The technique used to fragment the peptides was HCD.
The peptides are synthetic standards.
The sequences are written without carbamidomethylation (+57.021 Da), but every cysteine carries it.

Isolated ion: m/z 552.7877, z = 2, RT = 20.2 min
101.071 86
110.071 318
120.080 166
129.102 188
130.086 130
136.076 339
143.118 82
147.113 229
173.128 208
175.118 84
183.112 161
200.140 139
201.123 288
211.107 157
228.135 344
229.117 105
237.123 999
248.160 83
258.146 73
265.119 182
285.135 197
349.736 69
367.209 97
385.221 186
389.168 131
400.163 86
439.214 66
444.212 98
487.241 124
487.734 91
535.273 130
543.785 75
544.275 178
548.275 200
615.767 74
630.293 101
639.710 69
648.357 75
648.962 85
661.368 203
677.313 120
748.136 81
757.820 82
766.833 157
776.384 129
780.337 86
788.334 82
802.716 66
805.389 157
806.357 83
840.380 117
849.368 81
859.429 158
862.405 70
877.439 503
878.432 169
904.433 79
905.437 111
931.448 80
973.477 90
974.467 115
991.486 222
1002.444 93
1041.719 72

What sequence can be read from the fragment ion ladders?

The neutral mass is 1103.561 Da for the 2+ precursor at m/z 552.7877.

y ladder from the C-terminus, baseline water + proton = 19.018:
y1 147.113: +128.095 = K
y2 248.160: +101.047 = T
y3 385.221: +137.061 = H
y5 661.368: +276.147 = possibly L/I + Y
y6 776.384: +115.016 = D
y7 877.439: +101.055 = T
y8 991.486: +114.047 = N
Going from the last y ion to the whole peptide (MH+): 113.08 = L/I

Series: b; read from: N-terminus; start: a proton (1.007):
b2 228.135: +227.128 = possibly A + R, or L/I + N, or Q + V
b4 444.212: +216.077 = possibly D + T, or E + S

Result: LNTD{276.147}HTK, incomplete where a mass is shown. Any L could be I.

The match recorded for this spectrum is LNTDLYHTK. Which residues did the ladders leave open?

Gap 276.147 -> LY (276.147)
The peptide's calculated mass is 1103.561 Da.

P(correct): 0.99
Peak identities: 147.11 y1; 248.16 y2; 385.22 y3; 661.37 y5; 776.38 y6; 877.44 y7; 991.49 y8; 228.14 b2; 444.21 b4; 129.10 y1-H2O; 130.09 y1-NH3; 367.21 y3-H2O; 859.43 y7-H2O; 973.48 y8-H2O; 974.47 y8-NH3; 487.24 y8-H2O 2+; 487.73 y8-NH3 2+; 211.11 b2-NH3; 840.38 b7-NH3; 200.14 a2; 543.79 p-H2O 2+; 544.28 p-NH3 2+; 201.12 int. DL-CO; 229.12 int. DL; 110.07 imm(H); 136.08 imm(Y)